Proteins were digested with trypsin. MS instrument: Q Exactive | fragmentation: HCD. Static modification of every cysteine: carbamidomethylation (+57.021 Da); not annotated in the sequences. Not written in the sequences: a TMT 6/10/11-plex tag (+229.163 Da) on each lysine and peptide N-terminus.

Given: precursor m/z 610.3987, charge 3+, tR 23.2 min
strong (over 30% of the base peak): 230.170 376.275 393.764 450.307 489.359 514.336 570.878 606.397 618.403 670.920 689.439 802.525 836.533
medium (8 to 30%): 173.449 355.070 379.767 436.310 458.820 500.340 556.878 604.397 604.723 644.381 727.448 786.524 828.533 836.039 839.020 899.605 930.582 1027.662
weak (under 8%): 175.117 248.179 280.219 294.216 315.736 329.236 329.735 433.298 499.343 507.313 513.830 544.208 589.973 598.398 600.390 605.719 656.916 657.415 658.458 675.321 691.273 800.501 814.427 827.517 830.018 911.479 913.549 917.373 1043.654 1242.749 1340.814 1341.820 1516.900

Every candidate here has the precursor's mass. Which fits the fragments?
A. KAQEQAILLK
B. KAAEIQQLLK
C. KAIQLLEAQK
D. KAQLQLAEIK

Answer: D

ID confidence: very strong
Explained peaks: 230.170: tag ion; 294.216: b1++; 329.735: b2++; 376.275: y1; 393.764: b3++; 450.307: b4++; 489.359: y2; 513.830: y7-NH3++; 514.336: b5++; 570.878: b6++; 600.390: y3-H2O; 604.397: parent-H2O+++; 604.723: parent-NH3+++; 606.397: b7++; 618.403: y3; 658.458: b2; 670.920: b8++; 689.439: y4; 727.448: b9++; 786.524: b3; 802.525: y5; 899.605: b4; 913.549: y6-NH3; 930.582: y6; 1027.662: b5; 1043.654: y7; 1242.749: y9; 1340.814: b8; 1341.820: b8 M+1